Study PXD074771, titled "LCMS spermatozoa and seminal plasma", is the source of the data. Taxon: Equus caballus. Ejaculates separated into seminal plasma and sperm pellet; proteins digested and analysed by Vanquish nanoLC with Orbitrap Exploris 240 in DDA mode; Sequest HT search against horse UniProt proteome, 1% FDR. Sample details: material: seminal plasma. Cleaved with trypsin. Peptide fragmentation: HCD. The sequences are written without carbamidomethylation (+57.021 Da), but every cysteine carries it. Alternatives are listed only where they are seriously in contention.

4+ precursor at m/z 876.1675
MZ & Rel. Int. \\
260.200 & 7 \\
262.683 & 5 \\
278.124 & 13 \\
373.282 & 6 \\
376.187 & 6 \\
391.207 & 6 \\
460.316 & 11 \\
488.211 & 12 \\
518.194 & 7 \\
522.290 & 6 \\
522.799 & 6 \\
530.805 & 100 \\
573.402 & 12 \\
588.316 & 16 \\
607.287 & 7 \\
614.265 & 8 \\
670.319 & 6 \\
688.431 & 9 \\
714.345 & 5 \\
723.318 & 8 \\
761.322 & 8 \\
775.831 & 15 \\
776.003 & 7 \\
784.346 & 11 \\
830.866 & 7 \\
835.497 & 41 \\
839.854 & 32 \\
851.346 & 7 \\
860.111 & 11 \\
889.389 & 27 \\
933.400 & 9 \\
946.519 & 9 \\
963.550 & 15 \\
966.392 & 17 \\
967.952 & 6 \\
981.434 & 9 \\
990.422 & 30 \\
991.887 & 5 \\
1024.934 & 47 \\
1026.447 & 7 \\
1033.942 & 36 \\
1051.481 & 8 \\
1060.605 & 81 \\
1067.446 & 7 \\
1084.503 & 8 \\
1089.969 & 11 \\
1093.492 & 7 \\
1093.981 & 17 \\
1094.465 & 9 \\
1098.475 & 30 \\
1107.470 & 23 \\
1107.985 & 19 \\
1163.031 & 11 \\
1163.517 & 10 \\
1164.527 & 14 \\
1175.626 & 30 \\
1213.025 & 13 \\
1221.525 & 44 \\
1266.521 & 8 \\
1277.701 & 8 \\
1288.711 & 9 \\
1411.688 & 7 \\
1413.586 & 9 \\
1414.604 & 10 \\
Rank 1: [+26.0157]-HNLSEDEDTAQFHQVSDSFLDPQFDLSLLK - medium
Measured neutral mass: 3500.641 Da
Peaks accounted for: 530.805: y9++ | 1060.605: y9 | 1024.934: b18-H2O++ | 1221.525: b21++ | 835.497: y7 | 1033.942: b18++ | 839.854: b14++ | 1175.626: y10 | 990.422: b17++ | 1098.475: b19-H2O++ | 889.389: b15++ | 1107.470: b19++ | 966.392: b8 | 588.316: y10++ | 963.550: y8 | 775.831: b13++ | 278.124: b2 | 1213.025: b21-NH3++ | 573.402: y5 | 488.211: int. DPQF | 460.316: y4 | 981.434: b17-H2O++ | 688.431: y6 | 1413.586: b12 | 1288.711: y11 | 946.519: y8-NH3 | 1266.521: b11 | 1067.446: b9 | 260.200: y2 | 607.287: b5 | 830.866: b14-H2O++ | 851.346: b7 | 376.187: int. FLD | 391.207: b3 | 373.282: y3 | 522.290: y9-NH3++